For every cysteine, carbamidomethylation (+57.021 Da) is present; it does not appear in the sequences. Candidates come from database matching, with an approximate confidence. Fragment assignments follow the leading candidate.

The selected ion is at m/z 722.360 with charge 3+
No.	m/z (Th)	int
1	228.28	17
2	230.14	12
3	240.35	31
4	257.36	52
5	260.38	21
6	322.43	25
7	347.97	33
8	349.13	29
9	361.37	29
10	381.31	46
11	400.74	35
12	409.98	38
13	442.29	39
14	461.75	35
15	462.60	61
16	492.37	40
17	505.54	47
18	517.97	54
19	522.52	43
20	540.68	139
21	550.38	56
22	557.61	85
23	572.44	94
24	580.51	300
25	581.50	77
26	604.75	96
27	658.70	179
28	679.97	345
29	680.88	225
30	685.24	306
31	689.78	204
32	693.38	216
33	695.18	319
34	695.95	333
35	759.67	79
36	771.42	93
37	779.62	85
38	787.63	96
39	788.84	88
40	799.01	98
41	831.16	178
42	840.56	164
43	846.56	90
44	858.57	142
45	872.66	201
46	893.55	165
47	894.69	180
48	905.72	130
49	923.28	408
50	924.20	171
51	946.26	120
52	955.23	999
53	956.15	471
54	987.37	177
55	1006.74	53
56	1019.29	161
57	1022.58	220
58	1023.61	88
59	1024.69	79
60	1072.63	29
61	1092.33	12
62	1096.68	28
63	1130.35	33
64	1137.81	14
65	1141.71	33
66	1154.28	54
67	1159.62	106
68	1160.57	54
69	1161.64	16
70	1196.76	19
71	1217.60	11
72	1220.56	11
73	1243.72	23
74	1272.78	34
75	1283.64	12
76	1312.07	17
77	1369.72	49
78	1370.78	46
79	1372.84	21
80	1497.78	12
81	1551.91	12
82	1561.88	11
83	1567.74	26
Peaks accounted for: 955.23 y17++ | 679.97 y18+++ | 685.24 y12++ or b12-H2O++ | 580.51 y10++ | 1022.58 y9 | 831.16 y15++ | 893.55 y8 or b8 | 1019.29 y18++ | 946.26 y17-H2O++ | 1159.62 y10 | 787.63 y14++ | 572.44 b10++ | 1023.61 y9 M+1 | 779.62 y7 | 1160.57 y10 M+1 | 1006.74 b9 | 257.36 b2 | 1369.72 y12 | 505.54 b4 | 1370.78 y12 M+1 | 240.35 b2-NH3
Peptide call: KKTFSGM[+15.9949]PIHENETSISSR, very strong
Modifications: oxidation on M7; Formula: C91H149N27O32S; Calculated mass: 2164.0583 Da; Order not shown by the fragments: T3-F4, G6-M7, P8-I9, E11-N12, E13-R19

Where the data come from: Species sampled: Gallus gallus. Cleaved with trypsin. Instrument used: LTQ Orbitrap Velos. Low-resolution MS/MS; allow 0.5 m/z on fragment masses.